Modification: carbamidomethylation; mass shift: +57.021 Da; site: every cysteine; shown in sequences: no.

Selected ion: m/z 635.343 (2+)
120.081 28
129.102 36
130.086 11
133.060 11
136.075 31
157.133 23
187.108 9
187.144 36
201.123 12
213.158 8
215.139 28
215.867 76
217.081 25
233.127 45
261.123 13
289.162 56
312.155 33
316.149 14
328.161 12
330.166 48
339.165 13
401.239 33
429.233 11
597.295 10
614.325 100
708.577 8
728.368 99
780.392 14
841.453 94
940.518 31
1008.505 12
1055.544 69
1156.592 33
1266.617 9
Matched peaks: a_2 187.144, internal VL 213.158, b_2 215.139, internal TD 217.081, y_2 289.162, b_3-H2O 312.155, internal TDV 316.149, b_3 330.166, a_4 401.239, b_4 429.233, y_5-NH3 597.295, y_5 614.325, y_6 728.368, y_7 841.453, y_8 940.518, y_9 1055.544, y_10 1156.592
Candidate sequences:
  ITDVLNPLDNR: secure
Intensity explained: 67% | Bond coverage: 7 of 10 | Stretches of unproven order: P7-D9, N10-R11

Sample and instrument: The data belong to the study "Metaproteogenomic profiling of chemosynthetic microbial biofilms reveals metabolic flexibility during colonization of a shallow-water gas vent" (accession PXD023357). The digestion used trypsin.